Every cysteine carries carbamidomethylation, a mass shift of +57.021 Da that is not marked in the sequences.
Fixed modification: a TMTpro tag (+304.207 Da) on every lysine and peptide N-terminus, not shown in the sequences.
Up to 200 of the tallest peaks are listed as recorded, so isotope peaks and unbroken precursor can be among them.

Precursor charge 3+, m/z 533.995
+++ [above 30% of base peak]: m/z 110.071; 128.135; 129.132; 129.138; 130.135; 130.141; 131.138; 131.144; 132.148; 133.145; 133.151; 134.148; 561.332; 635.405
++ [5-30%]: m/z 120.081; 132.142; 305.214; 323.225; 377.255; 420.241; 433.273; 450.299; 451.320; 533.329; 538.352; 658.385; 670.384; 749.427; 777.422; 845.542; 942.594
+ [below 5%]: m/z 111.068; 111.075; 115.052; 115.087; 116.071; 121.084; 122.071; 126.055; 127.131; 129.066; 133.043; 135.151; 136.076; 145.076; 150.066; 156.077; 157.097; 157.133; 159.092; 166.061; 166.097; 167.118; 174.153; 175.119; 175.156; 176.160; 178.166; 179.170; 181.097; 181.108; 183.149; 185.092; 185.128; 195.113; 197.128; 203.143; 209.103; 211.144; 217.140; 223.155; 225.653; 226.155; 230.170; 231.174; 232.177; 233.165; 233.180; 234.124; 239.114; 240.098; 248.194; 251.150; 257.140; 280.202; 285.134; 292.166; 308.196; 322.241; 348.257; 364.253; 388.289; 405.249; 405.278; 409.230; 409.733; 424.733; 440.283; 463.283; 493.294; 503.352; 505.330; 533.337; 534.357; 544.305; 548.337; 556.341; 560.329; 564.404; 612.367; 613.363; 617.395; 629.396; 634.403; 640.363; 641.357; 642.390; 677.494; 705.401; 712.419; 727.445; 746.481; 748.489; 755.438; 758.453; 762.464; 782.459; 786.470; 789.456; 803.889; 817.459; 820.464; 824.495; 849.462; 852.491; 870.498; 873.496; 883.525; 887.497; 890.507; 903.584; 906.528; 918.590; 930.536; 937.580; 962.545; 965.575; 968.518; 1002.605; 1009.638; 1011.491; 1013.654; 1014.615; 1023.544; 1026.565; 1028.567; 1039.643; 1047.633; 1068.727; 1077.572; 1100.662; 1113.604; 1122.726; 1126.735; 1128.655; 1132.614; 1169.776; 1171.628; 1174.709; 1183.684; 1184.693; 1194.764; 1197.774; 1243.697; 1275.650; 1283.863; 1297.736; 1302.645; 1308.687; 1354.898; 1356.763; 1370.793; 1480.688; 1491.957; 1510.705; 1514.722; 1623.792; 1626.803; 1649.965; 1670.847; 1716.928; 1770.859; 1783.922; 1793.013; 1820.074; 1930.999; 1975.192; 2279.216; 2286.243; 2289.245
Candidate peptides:
1. QQPPPLPSK | confident, 99%
PTMs: only the fixed ones
Molecular formula: C61[13C]14H124N14[15N]4O19
Calculated mass: 1598.9641 Da
Cleavages seen: 8 of 8
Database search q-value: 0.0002
From protein: Dedicator of cyto-kinesis 1 (Dock1, A0ABK0LYE1)
Organism: Rattus norvegicus
Measured neutral mass: 1598.963 Da
Order not shown by the fragments: none
Fragment matches: 127.131 is reporter ion, 128.135 is reporter ion, 129.132 is reporter ion, 129.138 is reporter ion, 130.135 is reporter ion, 130.141 is reporter ion, 131.138 is reporter ion, 131.144 is reporter ion, 132.142 is reporter ion, 132.148 is reporter ion, 133.145 is reporter ion, 133.151 is reporter ion, 134.148 is reporter ion, 135.151 is reporter ion, 157.097 is internal PS-CO, 167.118 is internal PP-CO, 183.149 is internal PL-CO, 185.092 is internal PS, 195.113 is internal PP, 211.144 is internal PL, 292.166 is internal PPP, 305.214 is whole tag, 308.196 is internal PPL, 405.249 is internal PPPL, 405.278 is a1, 433.273 is b1, 451.320 is y1, 463.283 is y6-NH3++, 538.352 is y2, 544.305 is b2-NH3, 561.332 is b2, 617.395 is y3-H2O, 635.405 is y3, 641.357 is b3-NH3, 658.385 is b3, 727.445 is a4, 748.489 is y4, 755.438 is b4, 824.495 is a5, 845.542 is y5, 852.491 is b5, 937.580 is a6, 942.594 is y6, 965.575 is b6, 1039.643 is y7

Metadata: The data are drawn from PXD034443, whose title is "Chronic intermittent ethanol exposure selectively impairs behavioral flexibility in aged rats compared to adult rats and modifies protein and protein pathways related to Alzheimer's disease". Origin (species): Rattus norvegicus. Sample details: material: hippocampus; time: aged (70 weeks old at start); tmt mix: ethanol gavage and water gavage rats; fraction: 7. Proteolytic enzyme: trypsin. Instrument = Q Exactive HF.